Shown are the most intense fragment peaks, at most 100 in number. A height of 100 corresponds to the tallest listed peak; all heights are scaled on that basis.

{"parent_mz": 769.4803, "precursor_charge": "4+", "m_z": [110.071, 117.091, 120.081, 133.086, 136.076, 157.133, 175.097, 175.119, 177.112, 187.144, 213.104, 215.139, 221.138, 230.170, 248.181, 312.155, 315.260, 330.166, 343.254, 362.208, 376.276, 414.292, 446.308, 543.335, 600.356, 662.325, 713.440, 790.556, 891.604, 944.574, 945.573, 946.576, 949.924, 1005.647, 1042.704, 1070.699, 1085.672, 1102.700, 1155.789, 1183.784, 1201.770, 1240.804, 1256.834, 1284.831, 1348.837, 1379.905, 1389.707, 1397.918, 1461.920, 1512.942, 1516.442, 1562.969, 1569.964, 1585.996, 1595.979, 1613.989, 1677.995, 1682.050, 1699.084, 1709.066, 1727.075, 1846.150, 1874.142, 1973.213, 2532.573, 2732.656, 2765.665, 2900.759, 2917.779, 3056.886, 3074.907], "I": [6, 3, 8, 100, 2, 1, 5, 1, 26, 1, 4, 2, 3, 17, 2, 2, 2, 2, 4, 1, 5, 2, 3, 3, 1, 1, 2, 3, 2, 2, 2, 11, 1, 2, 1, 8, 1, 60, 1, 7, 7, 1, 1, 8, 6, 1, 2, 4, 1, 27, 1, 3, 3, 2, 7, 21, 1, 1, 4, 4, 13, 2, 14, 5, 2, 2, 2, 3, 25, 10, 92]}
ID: (tmt)-LAEGLK(tmt)LTLDTIFVPNTGK(tmt)K(tmt)
Estimated probability: 0.99
PTMs: a TMT 6/10/11-plex tag on the N-terminus, a TMT 6/10/11-plex tag on K6, a TMT 6/10/11-plex tag on K19 and a TMT 6/10/11-plex tag on K20 | Molecular formula: C131[13C]16H248N28[15N]4O37 | Calculated monoisotopic mass: 3073.8926 Da | Precursor mass error: -0.2 ppm | Intensity explained: 65% | From protein: Non-selective voltage-gated ion channel VDAC3 (VDAC3, Q9Y277) | Residues the ladder does not order: G18-K19
Ion assignments:
m/z 120.081: Imm-F
m/z 187.144: int(LT-28)
m/z 215.139: int(LT)
m/z 230.170: whole tag
m/z 312.155: int(TLD-18)
m/z 315.260: a1
m/z 330.166: int(TLD)
m/z 343.254: b1
m/z 362.208: int(TIF)
m/z 376.276: y1
m/z 414.292: b2
m/z 446.308: y4^2+
m/z 543.335: b3
m/z 600.356: b4
m/z 713.440: b5
m/z 790.556: y3
m/z 891.604: y4
m/z 946.576: y13^2+
m/z 1005.647: y5
m/z 1042.704: a6
m/z 1070.699: b6
m/z 1085.672: y6-17
m/z 1102.700: y6
m/z 1155.789: a7
m/z 1183.784: b7
m/z 1201.770: y7
m/z 1256.834: a8
m/z 1284.831: b8
m/z 1348.837: y8
m/z 1379.905: b9-18
m/z 1397.918: b9
m/z 1461.920: y9
m/z 1512.942: b10
m/z 1562.969: y10
m/z 1585.996: a11
m/z 1595.979: b11-18
m/z 1613.989: b11
m/z 1677.995: y11
m/z 1699.084: a12
m/z 1709.066: b12-18
m/z 1727.075: b12
m/z 1846.150: a13
m/z 1874.142: b13
m/z 1973.213: b14
m/z 2532.573: y17
m/z 2732.656: y19
m/z 3074.907: prec

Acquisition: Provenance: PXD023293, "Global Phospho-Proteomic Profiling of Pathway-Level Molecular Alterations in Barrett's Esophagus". The sample was taken from Homo sapiens. Sample conditions: material: esophageal biopsy; multiplexed: Barrett's esophagus, paired adjacent normal and non-Barrett's control biopsies. Enzyme used for proteolysis: trypsin. Source instrument: Q Exactive HF-X. Note that fragments of known charge are reported as if singly charged.